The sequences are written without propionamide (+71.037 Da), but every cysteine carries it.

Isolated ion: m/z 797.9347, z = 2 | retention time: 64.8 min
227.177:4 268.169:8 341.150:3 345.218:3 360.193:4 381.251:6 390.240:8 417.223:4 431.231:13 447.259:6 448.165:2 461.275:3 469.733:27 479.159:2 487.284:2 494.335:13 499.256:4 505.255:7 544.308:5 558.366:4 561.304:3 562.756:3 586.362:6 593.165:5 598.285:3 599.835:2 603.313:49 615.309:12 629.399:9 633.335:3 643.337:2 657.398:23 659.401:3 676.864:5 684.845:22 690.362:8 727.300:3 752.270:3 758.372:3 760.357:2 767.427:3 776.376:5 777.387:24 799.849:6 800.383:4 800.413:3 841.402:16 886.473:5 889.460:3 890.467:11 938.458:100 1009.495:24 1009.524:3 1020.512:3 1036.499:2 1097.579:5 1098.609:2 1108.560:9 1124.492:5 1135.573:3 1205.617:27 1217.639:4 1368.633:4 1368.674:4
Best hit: LLYPVAPPEPVEDR (99%)
Mods: none
Molecular formula: C74H115N17O22
Precursor mass error: +9.1 ppm
Intensity explained: 64%
Protein match: Ras GTPase-activating protein 1 (RASA1, P20936)
Position in protein: 268-281
Protein's organism: Homo sapiens
Precursor neutral mass: 1593.855 Da
Order not fixed by the main ion series: P8-E9, P10-R14
Peak assignments: y5 615.309, y7 841.402, y8 938.458, y8 2+ 469.733, y9 1009.495, y9 2+ 505.255, y10 1108.560, y11 1205.617, y11 2+ 603.313, y12 1368.674, y12 2+ 684.845, b2 227.177, b3 390.240, b5 586.362, b6 657.398, y5-NH3 598.285, a5 558.366, a6 629.399, internal-YPV 360.193, internal-YPVA 431.231

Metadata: organism=Homo sapiens. The sample: material: cerebral cortex; clinical group: chronic traumatic encephalopathy; extract: sarkosyl-insoluble fraction. Digestion of the proteins employed trypsin. Data were collected on timsTOF Pro.